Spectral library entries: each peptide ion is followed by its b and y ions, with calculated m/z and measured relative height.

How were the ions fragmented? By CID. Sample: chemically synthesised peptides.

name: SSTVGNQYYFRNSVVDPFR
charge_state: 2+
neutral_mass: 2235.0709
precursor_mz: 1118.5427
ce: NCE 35
mz: [419.240, 819.436, 933.479, 1075.027, 1303.607, 1702.818, 1817.845]
relInt: [46, 1, 2, 2, 1, 3, 100]
ann: ["y3", "y7", "y8", "y18++", "b11", "b15", "b16"]

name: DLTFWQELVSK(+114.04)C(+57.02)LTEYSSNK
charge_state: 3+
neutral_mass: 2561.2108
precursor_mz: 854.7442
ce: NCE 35
mz: [330.166, 348.188, 414.690, 435.220, 477.234, 551.248, 598.283, 663.314, 672.317, 715.833, 727.326, 731.372, 765.367, 791.372, 811.388, 821.909, 828.373, 886.430, 918.453, 920.415, 941.457, 950.459, 982.975, 1033.499, 1043.499, 1064.506, 1101.488, 1108.022, 1117.033, 1132.567, 1151.538, 1167.557, 1208.560, 1219.599, 1430.658, 1461.737]
relInt: [7, 3, 1, 7, 3, 3, 12, 5, 20, 52, 10, 2, 26, 12, 5, 11, 27, 17, 4, 3, 14, 29, 2, 6, 100, 2, 8, 3, 68, 9, 2, 78, 1, 3, 2, 1]
ann: ["b3", "y3", "y7++", "y4", "b4", "y9++", "y5", "b5", "y10++", "y11++", "y6", "b11++", "y12++", "b6", "b12++", "y13++", "y7", "y14++", "b14++", "b7", "y8", "y15++", "b15++", "b8", "y16++", "b16++", "y9", "b17++", "y17++", "b9", "b18++", "y18++", "b19++", "b10", "y11", "b11"]

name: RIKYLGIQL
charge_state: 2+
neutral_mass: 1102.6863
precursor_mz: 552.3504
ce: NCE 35
mz: [260.160, 270.192, 337.721, 366.232, 373.245, 398.287, 422.774, 430.266, 486.803, 543.350, 561.351, 674.435, 706.413, 731.456, 834.508, 844.540, 947.592, 972.599]
relInt: [21, 7, 1, 2, 3, 17, 15, 14, 80, 36, 11, 36, 7, 14, 2, 100, 1, 6]
ann: ["y2", "b2", "b5++", "b6++", "y3", "b3", "b7++", "y4", "b8++", "y5", "b4", "b5", "y6", "b6", "y7", "b7", "y8", "b8"]

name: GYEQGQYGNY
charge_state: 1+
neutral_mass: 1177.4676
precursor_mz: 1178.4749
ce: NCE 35
mz: [350.135, 478.193, 516.209, 535.215, 644.267, 663.273, 701.289, 826.337, 829.348, 883.358, 958.390, 997.401]
relInt: [3, 9, 12, 8, 10, 56, 25, 80, 24, 27, 10, 100]
ann: ["b3", "b4", "y4", "b5", "y5", "b6", "y6", "b7", "y7", "b8", "y8", "b9"]

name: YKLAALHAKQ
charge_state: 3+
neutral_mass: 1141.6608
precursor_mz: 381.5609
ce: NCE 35
mz: [147.076, 242.137, 275.171, 292.166, 298.679, 334.198, 346.208, 369.716, 399.237, 405.250, 426.259, 434.756, 476.287, 483.267, 490.306, 498.803, 547.324, 596.352, 660.408, 667.389, 738.426]
relInt: [13, 14, 9, 20, 2, 9, 15, 55, 9, 3, 100, 3, 2, 12, 29, 12, 4, 2, 5, 5, 1]
ann: ["y1", "y4++", "y2", "b2", "y5++", "y6++", "y3", "y7++", "b7++", "b3", "y8++", "b8++", "b4", "y4", "y9++", "b9++", "b5", "y5", "b6", "y6", "y7"]

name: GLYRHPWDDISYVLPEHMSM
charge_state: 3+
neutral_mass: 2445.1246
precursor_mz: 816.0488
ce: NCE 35
mz: [455.738, 490.277, 505.190, 513.251, 553.754, 570.765, 627.336, 634.232, 653.812, 670.823, 711.326, 724.389, 731.285, 752.354, 768.839, 801.889, 844.369, 858.431, 906.957, 910.468, 943.438, 971.478, 978.935, 1025.495, 1040.008, 1105.528, 1106.501, 1138.517, 1140.522, 1149.044, 1193.533, 1195.059, 1253.606, 1306.617, 1340.638, 1421.644, 1536.671]
relInt: [4, 2, 4, 7, 1, 39, 46, 2, 1, 28, 1, 2, 70, 24, 1, 41, 38, 100, 2, 9, 17, 8, 1, 2, 8, 5, 12, 2, 5, 6, 17, 9, 3, 3, 1, 2, 1]
ann: ["b7++", "b4", "y4", "b8++", "y9++", "b9++", "b5", "y5", "y11++", "b11++", "y12++", "b6", "y6", "b12++", "y13++", "b13++", "y7", "b14++", "b15++", "b7", "y8", "b16++", "y16++", "b8", "b17++", "b18++", "y9", "y18++", "b9", "b19++", "y10", "y19++", "b10", "y11", "b11", "y12", "y13"]

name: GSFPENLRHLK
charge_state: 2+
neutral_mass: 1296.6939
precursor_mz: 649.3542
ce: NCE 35
mz: [260.197, 389.182, 390.746, 397.256, 451.230, 455.267, 503.793, 518.225, 519.759, 553.357, 576.301, 577.327, 620.844, 632.267, 666.441, 780.484, 901.453, 909.526, 1006.579, 1038.512, 1151.596]
relInt: [9, 6, 4, 9, 3, 3, 100, 6, 22, 23, 90, 57, 28, 54, 6, 16, 12, 9, 36, 16, 17]
ann: ["y2", "b4", "y6++", "y3", "b8++", "y7++", "y8++", "b5", "b9++", "y4", "b10++", "y9++", "y10++", "b6", "y5", "y6", "b8", "y7", "y8", "b9", "b10"]

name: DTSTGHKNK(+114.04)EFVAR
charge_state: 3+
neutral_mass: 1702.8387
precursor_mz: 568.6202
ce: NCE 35
mz: [175.119, 217.082, 246.156, 345.224, 421.194, 432.240, 462.183, 489.262, 492.293, 542.263, 553.309, 599.242, 606.784, 621.336, 650.349, 680.318, 700.873, 727.337, 729.852, 744.389, 765.371, 794.913, 841.380, 863.473, 977.516]
relInt: [3, 11, 6, 11, 3, 13, 10, 18, 48, 29, 56, 8, 15, 61, 44, 5, 74, 15, 6, 100, 10, 2, 2, 6, 6]
ann: ["y1", "b2", "y2", "y3", "b8++", "y6++", "b5", "y7++", "y4", "b9++", "y8++", "b6", "b10++", "y5", "y10++", "b11++", "y11++", "b7", "b12++", "y12++", "b13++", "y13++", "b8", "y6", "y7"]

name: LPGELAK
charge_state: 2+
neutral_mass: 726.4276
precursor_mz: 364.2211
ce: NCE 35
mz: [147.113, 211.144, 268.166, 307.679, 331.234, 397.208, 517.298, 581.329, 614.351]
relInt: [2, 8, 2, 100, 2, 1, 32, 2, 50]
ann: ["y1", "b2", "b3", "y6++", "y3", "b4", "y5", "b6", "y6"]

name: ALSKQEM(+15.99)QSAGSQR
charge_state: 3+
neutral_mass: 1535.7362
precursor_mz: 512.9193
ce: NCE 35
mz: [185.128, 272.160, 303.178, 367.183, 390.210, 400.255, 402.700, 440.701, 447.231, 466.729, 505.222, 518.268, 528.314, 545.763, 569.251, 574.274, 605.300, 617.790, 633.299, 657.357, 676.815, 733.359, 804.392]
relInt: [8, 1, 2, 3, 5, 1, 4, 3, 65, 12, 1, 17, 10, 36, 2, 5, 14, 2, 5, 3, 100, 7, 4]
ann: ["b2", "b3", "y2", "y7++", "y3", "b4", "b7++", "y8++", "y4", "b8++", "y9++", "y5", "b5", "b10++", "y10++", "b11++", "y6", "b12++", "y11++", "b6", "y12++", "y7", "b7"]

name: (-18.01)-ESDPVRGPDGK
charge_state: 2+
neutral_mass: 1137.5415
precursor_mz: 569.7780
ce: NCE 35
mz: [204.134, 411.151, 413.233, 416.214, 473.235, 629.337, 666.321, 723.342, 935.422, 992.443]
relInt: [19, 2, 100, 1, 5, 4, 6, 2, 45, 4]
ann: ["y2", "b4", "y8++", "y4", "y5", "y6", "b6", "b7", "b9", "b10"]